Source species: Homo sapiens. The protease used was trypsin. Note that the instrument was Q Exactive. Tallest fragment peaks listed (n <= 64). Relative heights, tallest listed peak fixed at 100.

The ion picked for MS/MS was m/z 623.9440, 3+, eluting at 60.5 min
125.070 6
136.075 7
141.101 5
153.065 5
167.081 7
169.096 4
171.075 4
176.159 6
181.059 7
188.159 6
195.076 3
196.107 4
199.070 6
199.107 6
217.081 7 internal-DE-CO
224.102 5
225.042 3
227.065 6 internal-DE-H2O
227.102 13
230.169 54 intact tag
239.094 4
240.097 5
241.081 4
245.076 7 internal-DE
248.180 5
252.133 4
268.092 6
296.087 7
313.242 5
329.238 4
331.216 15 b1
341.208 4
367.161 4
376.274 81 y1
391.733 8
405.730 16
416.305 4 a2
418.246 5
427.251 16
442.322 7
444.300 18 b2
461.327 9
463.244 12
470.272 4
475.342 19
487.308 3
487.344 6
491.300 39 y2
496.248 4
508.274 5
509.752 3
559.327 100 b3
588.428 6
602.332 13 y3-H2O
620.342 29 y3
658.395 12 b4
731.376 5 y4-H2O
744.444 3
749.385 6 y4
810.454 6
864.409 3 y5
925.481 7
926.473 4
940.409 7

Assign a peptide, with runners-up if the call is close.
[+229.1629]-TLDVS[+79.9663]T[+79.9663]DEEDK[+229.1629] (near certain, 99%)